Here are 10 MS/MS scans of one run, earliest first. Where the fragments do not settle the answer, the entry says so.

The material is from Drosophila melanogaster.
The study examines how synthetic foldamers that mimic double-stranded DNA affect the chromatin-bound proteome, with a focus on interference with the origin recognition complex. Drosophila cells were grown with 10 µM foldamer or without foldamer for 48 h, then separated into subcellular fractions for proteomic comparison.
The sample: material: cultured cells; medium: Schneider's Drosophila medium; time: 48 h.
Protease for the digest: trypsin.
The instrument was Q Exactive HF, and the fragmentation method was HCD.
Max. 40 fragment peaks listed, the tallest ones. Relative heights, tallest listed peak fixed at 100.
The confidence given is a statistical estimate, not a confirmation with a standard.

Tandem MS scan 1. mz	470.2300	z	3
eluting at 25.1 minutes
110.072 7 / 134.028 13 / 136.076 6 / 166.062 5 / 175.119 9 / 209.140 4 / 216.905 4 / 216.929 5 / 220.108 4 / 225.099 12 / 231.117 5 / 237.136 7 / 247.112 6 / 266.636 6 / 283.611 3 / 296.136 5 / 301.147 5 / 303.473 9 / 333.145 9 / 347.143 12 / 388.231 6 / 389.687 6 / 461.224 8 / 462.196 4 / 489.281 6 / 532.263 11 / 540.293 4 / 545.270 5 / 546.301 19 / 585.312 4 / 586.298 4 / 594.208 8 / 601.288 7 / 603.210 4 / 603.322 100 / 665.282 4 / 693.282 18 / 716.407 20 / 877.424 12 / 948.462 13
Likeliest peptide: VHSHAC[+58.0055]IGGTNVR [high, 90%]
Ions assigned: immonium H at 110.072, y1 at 175.119, a2 at 209.140, int(HS) at 225.099, b4(2+) at 231.117, b2 at 237.136, b5(2+) at 266.636, int(SHA) at 296.136, b6(2+) at 347.143, y3 at 388.231, b4 at 461.224, y4 at 489.281, b5 at 532.263, y5 at 546.301, y6-H2O at 585.312, y6-NH3 at 586.298, y6 at 603.322, a6 at 665.282, b6 at 693.282, y7 at 716.407, y8 at 877.424, y9 at 948.462

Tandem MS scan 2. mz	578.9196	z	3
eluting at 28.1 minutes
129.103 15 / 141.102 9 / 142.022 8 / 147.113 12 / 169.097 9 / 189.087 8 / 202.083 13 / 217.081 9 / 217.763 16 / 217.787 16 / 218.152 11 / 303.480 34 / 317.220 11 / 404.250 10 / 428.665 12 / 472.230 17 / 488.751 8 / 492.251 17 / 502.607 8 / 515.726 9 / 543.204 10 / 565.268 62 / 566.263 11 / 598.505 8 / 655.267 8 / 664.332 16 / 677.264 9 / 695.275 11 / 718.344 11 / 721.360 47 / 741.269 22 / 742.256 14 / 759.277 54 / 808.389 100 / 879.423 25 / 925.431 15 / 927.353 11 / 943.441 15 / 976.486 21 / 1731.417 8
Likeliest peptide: SNM[+15.9949]GHSEPASGVC[+58.0055]SVAK [high, 90%]
Ions assigned: y1-H2O at 129.103, int(PA-CO) at 141.102, y1 at 147.113, int(PA) at 169.097, int(SE-CO) at 189.087, b2 at 202.083, int(SE) at 217.081, y2 at 218.152, y3 at 317.220, y4 at 404.250, b8(2+) at 428.665, y10(2+) at 488.751, b5 at 543.204, y5 at 565.268, y6 at 664.332, b7-CH4SO at 695.275, y7 at 721.360, b7-H2O at 741.269, b7-NH3 at 742.256, b7 at 759.277, y8 at 808.389, y9 at 879.423, b9 at 927.353, y10 at 976.486

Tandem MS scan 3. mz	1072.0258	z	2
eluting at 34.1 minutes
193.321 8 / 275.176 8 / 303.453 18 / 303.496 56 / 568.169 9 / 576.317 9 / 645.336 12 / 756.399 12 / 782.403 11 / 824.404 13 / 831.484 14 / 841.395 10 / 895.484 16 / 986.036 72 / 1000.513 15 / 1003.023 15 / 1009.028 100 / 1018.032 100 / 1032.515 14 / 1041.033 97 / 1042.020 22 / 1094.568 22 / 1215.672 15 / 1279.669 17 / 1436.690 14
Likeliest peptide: M[+15.9949]REIVHLQAGQC[+58.0055]GNQIGSK [high, 90%]
Source protein: Tubulin beta chain (betaTub97EF, Q9VAX7)
Ions assigned: b5 at 645.336, b6 at 782.403, b7-CH4SO at 831.484, b7 at 895.484, b9 at 1094.568, b11 at 1279.669

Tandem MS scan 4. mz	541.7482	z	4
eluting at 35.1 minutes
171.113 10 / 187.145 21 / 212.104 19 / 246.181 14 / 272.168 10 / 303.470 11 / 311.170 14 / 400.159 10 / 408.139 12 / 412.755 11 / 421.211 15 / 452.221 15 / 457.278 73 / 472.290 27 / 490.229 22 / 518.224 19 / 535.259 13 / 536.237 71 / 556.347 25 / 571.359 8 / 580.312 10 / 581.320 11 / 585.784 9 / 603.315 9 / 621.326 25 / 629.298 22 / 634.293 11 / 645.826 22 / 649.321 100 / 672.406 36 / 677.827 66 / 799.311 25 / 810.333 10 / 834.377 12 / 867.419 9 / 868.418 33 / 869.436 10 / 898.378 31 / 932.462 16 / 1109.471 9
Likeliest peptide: KYEDIC[+58.0055]PSTHNM[+15.9949]DVPNVK [high, 90%]
Source protein: Eukaryotic translation initiation factor 5A (eEF5, Q9GU68)
Ions assigned: int(PN) at 212.104, y2 at 246.181, int(VPN) at 311.170, int(YED) at 408.139, b3 at 421.211, y12(3+) at 452.221, y4 at 457.278, b4-H2O at 518.224, y9(2+) at 535.259, b4 at 536.237, y5 at 556.347, y10(2+) at 585.784, a5 at 621.326, y11(2+) at 629.298, y12-CH4SO(2+) at 645.826, b5 at 649.321, y12(2+) at 677.827, b6 at 810.333, y8 at 932.462

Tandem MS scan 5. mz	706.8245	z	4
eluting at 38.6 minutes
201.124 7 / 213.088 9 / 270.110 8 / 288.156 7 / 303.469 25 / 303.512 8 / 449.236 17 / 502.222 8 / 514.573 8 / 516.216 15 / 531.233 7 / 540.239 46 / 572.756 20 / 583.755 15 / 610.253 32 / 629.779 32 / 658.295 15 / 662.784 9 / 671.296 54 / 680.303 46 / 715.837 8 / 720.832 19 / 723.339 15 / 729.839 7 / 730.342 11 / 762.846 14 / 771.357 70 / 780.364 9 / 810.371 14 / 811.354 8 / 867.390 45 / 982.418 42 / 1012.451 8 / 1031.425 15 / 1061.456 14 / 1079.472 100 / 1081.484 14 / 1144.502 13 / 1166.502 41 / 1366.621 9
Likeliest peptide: NNHHGHNGYLNTVTVSPDGSLC[+58.0055]TSGGK [high, 90%]
Source protein: Small ribosomal subunit protein RACK1 (Rack1, O18640)
Ions assigned: int(TV) at 201.124, int(PD) at 213.088, int(PDG) at 270.110, int(TVS) at 288.156, y5 at 449.236, b9(2+) at 516.216, y11-H2O(2+) at 531.233, y11(2+) at 540.239, b10(2+) at 572.756, y12(2+) at 583.755, y6 at 610.253, b11(2+) at 629.779, b12-H2O(2+) at 671.296, b12(2+) at 680.303, b13-H2O(2+) at 720.832, y7 at 723.339, b13(2+) at 729.839, b13(2+) M+1 at 730.342, b14-H2O(2+) at 771.357, b14(2+) at 780.364, y8 at 810.371, y9 at 867.390, y10 at 982.418, b9 at 1031.425, y11-H2O at 1061.456, y11 at 1079.472, b10 at 1144.502, y12 at 1166.502, y14 at 1366.621

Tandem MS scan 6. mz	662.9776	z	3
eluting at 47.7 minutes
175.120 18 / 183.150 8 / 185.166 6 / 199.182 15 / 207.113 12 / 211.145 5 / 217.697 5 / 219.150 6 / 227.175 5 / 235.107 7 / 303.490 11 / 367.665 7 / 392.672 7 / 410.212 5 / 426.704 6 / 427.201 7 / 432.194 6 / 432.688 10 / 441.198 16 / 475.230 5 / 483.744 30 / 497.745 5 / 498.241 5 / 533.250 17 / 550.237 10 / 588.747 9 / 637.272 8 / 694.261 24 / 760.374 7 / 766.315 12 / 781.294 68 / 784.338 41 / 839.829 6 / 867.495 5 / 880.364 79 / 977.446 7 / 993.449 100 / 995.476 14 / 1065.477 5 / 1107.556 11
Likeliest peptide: FSPNHSNPIIVSC[+58.0055]GWDR [high, 90%]
Source protein: Small ribosomal subunit protein RACK1 (Rack1, O18640)
Ions assigned: y1 at 175.120, int(PI-CO) at 183.150, int(II-CO) at 199.182, a2 at 207.113, int(PI) at 211.145, int(II) at 227.175, b2 at 235.107, b7(2+) at 392.672, b8-H2O(2+) at 432.194, b8-NH3(2+) at 432.688, b8(2+) at 441.198, b9(2+) at 497.745, y4 at 533.250, int(PNHSN) at 550.237, y5 at 694.261, y6 at 781.294, b7 at 784.338, y7 at 880.364, b9-NH3 at 977.446, y8 at 993.449, b10 at 1107.556

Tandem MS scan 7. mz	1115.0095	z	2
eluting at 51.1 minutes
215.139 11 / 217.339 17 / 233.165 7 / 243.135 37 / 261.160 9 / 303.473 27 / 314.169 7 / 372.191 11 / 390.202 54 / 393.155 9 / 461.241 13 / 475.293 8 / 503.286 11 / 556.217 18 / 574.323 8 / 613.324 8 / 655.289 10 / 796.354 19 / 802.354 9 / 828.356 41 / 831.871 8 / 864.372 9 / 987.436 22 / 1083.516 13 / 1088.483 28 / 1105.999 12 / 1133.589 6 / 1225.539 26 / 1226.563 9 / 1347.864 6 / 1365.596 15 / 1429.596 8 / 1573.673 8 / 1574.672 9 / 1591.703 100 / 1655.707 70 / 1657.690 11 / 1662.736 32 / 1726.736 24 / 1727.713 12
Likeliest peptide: ELFIAPEGM[+15.9949]HTGQFVYC[+58.0055]GR [high, 90%]
Ions assigned: a2 at 215.139, int(LF-CO) at 233.165, b2 at 243.135, int(LF) at 261.160, b3-H2O at 372.191, b3 at 390.202, y3 at 393.155, a4 at 475.293, b4 at 503.286, y4 at 556.217, b5 at 574.323, y5 at 655.289, y14-CH4SO(2+) at 796.354, y6 at 802.354, y14(2+) at 828.356, y8 at 987.436, y9 at 1088.483, prec-H2O(2+) at 1105.999, y10 at 1225.539, y12-CH4SO at 1365.596, y12 at 1429.596, y14-CH4SO at 1591.703, y14 at 1655.707, y15-CH4SO at 1662.736, y15 at 1726.736

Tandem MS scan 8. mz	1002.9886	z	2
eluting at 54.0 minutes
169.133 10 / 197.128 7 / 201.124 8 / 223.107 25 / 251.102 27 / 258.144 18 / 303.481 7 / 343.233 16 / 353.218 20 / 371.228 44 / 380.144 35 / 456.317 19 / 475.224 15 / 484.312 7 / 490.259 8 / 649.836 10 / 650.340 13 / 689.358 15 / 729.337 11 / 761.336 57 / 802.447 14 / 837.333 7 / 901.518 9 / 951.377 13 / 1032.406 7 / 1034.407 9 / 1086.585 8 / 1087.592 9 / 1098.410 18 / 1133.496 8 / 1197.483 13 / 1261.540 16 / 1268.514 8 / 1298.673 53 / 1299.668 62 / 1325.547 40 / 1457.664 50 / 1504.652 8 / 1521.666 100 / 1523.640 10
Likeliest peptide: ISLGLPVGAVM[+15.9949]NC[+58.0055]ADNTGAK [high, 90%]
Ions assigned: int(PV-CO) at 169.133, int(PV) at 197.128, b2 at 201.124, y3-NH3 at 258.144, a4 at 343.233, b4-H2O at 353.218, b4 at 371.228, a5 at 456.317, b5 at 484.312, y5 at 490.259, y15-CH4SO(2+) at 729.337, y15(2+) at 761.336, y8 at 837.333, y9 at 951.377, y10 at 1098.410, y11 at 1197.483, y13-CH4SO at 1261.540, y12 at 1268.514, y13 at 1325.547, y15-CH4SO at 1457.664, y15-NH3 at 1504.652, y15 at 1521.666

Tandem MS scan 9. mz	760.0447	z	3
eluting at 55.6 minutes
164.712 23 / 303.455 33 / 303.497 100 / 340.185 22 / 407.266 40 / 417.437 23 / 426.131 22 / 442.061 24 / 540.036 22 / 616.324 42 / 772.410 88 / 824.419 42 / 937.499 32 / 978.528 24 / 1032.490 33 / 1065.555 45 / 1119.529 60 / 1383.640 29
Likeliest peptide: APAVGIDLGTTYSC[+58.0055]VGVFQHGK [low, 60%]; another sequence or form [low, 40%]
Ions assigned: y5 at 616.324, y7 at 772.410, b11-H2O at 978.528, y9 at 1032.490, y10 at 1119.529, y12 at 1383.640

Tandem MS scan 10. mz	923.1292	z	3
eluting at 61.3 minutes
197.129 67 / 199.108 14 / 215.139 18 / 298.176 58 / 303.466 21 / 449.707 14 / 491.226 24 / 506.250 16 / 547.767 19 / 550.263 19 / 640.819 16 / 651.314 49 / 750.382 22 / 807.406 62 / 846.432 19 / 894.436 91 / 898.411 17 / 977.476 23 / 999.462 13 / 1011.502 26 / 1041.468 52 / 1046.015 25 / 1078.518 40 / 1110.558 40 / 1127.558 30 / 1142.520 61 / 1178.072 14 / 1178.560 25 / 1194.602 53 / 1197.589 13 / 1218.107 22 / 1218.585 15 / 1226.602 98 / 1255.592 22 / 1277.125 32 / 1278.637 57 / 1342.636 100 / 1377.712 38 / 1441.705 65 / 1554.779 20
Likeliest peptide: LTTPTYGDLNHLVSLTM[+15.9949]SGVTTC[+58.0055]LR [high, 90%]
Ions assigned: b2-H2O at 197.129, int(TP) at 199.108, b2 at 215.139, b3-H2O at 298.176, y4 at 550.263, y5 at 651.314, y6 at 750.382, y7 at 807.406, y15(2+) at 846.432, y8 at 894.436, y9-CH4SO at 977.476, y9 at 1041.468, y19(2+) at 1046.015, y10-CH4SO at 1078.518, y20(2+) at 1127.558, y10 at 1142.520, y21(2+) at 1178.072, y22-CH4SO(2+) at 1194.602, y22(2+) at 1226.602, y11 at 1255.592, y23(2+) at 1277.125, y12-CH4SO at 1278.637, y12 at 1342.636, y13-CH4SO at 1377.712, y13 at 1441.705, y14 at 1554.779